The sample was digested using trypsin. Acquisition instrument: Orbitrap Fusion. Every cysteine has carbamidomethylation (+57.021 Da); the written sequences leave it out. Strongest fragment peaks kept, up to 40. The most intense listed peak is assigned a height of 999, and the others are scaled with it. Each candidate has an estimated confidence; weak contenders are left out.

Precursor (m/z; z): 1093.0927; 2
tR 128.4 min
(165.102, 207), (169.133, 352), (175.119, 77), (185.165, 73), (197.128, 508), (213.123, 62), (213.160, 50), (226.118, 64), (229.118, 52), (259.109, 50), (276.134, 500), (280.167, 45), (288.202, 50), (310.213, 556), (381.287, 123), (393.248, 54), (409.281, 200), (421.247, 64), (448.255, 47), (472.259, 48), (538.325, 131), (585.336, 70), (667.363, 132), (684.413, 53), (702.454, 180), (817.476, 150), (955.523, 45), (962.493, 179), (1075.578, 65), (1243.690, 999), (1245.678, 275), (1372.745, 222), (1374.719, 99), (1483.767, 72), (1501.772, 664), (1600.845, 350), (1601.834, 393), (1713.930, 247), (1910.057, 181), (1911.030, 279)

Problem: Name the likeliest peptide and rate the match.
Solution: FQPVLVEEPTVEDTISILR, probability 99%

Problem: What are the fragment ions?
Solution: 169.133 PV-CO internal, 175.119 y(1), 185.165 VL-CO internal, 197.128 PV internal, 213.160 VL internal, 226.118 QP internal, 229.118 VE internal, 259.109 b(2)-NH3, 276.134 b(2), 288.202 y(2), 310.213 PVL internal, 409.281 PVLV internal, 472.259 b(4), 538.325 PVLVE internal, 585.336 b(5), 667.363 PVLVEE internal, 684.413 b(6), 702.454 y(6), 817.476 y(7), 955.523 y(17)++, 1243.690 y(11), 1372.745 y(12), 1483.767 y(13)-H2O, 1501.772 y(13), 1600.845 y(14), 1713.930 y(15), 1910.057 y(17)

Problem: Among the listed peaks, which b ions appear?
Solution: b2, b4, b5 and b6.